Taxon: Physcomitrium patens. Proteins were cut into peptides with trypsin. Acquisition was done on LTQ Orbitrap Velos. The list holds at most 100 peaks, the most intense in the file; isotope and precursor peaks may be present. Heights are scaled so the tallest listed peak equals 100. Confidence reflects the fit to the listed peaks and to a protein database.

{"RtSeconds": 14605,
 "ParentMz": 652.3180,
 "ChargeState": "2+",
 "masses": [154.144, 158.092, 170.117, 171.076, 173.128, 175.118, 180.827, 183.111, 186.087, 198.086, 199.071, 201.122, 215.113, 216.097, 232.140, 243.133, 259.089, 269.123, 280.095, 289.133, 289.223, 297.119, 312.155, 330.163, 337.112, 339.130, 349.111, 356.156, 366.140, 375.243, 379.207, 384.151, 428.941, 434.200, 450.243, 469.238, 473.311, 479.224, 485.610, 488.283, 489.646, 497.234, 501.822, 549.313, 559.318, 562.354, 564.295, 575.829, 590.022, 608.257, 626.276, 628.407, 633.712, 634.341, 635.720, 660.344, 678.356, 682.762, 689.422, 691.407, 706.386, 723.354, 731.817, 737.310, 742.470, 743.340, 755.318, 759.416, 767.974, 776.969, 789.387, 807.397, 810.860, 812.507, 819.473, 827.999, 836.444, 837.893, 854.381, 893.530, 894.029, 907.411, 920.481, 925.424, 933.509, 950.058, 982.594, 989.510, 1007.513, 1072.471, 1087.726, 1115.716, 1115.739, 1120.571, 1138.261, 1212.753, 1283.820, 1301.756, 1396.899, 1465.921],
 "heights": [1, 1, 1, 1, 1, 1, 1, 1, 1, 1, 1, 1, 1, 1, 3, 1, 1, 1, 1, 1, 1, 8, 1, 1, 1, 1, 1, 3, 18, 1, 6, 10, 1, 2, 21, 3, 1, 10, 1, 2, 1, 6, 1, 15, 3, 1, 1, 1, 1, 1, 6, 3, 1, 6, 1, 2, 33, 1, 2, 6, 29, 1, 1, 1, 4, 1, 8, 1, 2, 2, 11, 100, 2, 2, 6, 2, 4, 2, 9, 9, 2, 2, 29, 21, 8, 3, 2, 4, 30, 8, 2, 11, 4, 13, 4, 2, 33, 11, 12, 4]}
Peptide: [Gln->pyro-Glu]-QGQSLEEVAFGR 0.99
PTMs: cyclisation to pyroglutamate on the N-terminus | Molecular formula: C56H86N16O20 | Share of listed intensity explained: 62% | Bond coverage: 9 of 11 | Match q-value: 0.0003 | Source protein: Uncharacterized protein (LOC112273340, A0A7I4C1Z8) | Residues: 153-164 | Taxon: Physcomitrium patens | Order taken from the database: Q1-Q3
Annotation: 807.397 y7, 678.356 y6, 1007.513 y9, 920.481 y8, 450.243 y4, 925.424 b9, 366.140 b4-H2O, 549.313 y5, 789.387 y7-H2O, 479.224 b5-H2O, 384.151 b4, 854.381 b8, 297.119 b3, 755.318 b7, 626.276 b6, 379.207 y3, 497.234 b5, 989.510 y9-H2O, 356.156 a4, 232.140 y2, 469.238 a5, 660.344 y6-H2O, 907.411 b9-H2O, 737.310 b7-H2O, 175.118 y1, 186.087 internal-GQ, 243.133 internal-LE, 330.163 internal-SLE, 173.128 internal-SL-CO, 269.123 a3, 215.113 y2-NH3, 259.089 internal-EE, 312.155 internal-SLE-H2O, 198.086 internal-QS-H2O, 280.095 b3-NH3, 216.097 internal-QS, 201.122 internal-SL, 158.092 y1-NH3, 183.111 internal-SL-H2O